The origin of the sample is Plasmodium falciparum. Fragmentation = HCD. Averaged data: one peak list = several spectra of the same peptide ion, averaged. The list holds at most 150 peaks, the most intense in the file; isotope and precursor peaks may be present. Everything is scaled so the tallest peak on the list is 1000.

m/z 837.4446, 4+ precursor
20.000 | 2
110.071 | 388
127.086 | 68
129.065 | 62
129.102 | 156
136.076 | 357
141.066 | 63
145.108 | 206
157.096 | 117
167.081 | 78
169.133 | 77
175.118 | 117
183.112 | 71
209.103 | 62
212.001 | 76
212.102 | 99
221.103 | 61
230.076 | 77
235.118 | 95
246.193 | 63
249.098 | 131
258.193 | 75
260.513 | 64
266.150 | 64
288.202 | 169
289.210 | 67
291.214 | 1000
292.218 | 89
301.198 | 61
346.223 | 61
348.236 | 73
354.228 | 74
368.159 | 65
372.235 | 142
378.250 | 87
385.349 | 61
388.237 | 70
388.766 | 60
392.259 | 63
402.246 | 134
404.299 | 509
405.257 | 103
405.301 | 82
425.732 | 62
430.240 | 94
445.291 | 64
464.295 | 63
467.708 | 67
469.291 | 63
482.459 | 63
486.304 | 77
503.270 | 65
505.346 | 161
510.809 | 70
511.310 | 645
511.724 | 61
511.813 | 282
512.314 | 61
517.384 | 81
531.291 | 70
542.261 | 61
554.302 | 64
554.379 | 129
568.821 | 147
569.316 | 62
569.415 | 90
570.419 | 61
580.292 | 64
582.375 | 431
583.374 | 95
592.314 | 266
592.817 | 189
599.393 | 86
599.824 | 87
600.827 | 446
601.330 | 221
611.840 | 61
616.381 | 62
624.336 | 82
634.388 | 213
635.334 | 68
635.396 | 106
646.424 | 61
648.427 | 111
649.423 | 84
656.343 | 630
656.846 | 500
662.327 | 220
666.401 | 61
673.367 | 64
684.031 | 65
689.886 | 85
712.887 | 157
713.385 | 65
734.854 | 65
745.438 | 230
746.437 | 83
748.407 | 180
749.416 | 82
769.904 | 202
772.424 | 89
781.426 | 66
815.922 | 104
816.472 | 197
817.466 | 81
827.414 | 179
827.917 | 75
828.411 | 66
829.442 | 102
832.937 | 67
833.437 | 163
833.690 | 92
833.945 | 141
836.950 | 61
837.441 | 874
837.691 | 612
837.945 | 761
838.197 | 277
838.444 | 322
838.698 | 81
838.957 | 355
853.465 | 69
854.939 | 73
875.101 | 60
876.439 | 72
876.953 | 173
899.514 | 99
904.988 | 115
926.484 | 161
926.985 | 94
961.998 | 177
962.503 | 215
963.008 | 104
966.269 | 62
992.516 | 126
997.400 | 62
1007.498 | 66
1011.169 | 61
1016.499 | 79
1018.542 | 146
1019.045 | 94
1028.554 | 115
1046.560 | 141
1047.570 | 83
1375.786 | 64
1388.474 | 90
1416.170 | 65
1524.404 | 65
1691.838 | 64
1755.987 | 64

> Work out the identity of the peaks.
[(291.21, "y1"), (404.30, "y2"), (505.35, "y3"), (634.39, "y4"), (511.31, "y6 2+"), (568.82, "y7 2+"), (689.89, "y9 2+"), (769.90, "y10 2+"), (827.41, "y11 2+"), (876.95, "y12 2+"), (926.48, "y13 2+"), (962.00, "y14 2+"), (1018.54, "y15 2+"), (992.52, "y23 3+"), (258.19, "b1"), (372.24, "b2"), (469.29, "b3"), (582.38, "b4"), (745.44, "b5"), (816.47, "b6"), (1046.56, "b8"), (592.31, "b9 2+"), (656.34, "b10 2+"), (712.89, "b11 2+"), (748.41, "b12 2+"), (904.99, "b15 2+"), (616.38, "y4-H2O"), (624.34, "y8-H2O 2+"), (354.23, "b2-H2O"), (899.51, "b7-H2O"), (1028.55, "b8-H2O"), (554.38, "a4"), (832.94, "precursor-H2O 4+"), (837.44, "precursor 4+"), (212.10, "int NP"), (368.16, "int TEH"), (388.24, "int DK(itraq4)"), (110.07, "immonium H"), (136.08, "immonium Y"), (145.11, "whole tag"), (292.22, "y1 M+1"), (405.30, "y2 M+1"), (511.81, "y6 2+ M+1"), (512.31, "y6 2+ M+2"), (569.32, "y7 2+ M+1"), (583.37, "b4 M+1"), (592.82, "b9 2+ M+1"), (635.40, "y4 M+1"), (656.85, "b10 2+ M+1"), (713.39, "b11 2+ M+1"), (746.44, "b5 M+1"), (817.47, "b6 M+1"), (827.92, "y11 2+ M+1"), (828.41, "y11 2+ M+2"), (837.69, "precursor 4+ M+1"), (837.95, "precursor 4+ M+2"), (838.20, "precursor 4+ M+3"), (926.99, "y13 2+ M+1"), (962.50, "y14 2+ M+1"), (963.01, "y14 2+ M+2"), (1019.05, "y15 2+ M+1"), (1047.57, "b8 M+1")]

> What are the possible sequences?
1. (itraq4)-INPLYATEHQLAVVDC(cam)LEDK(itraq4)DETLK(itraq4) - near certain, 99%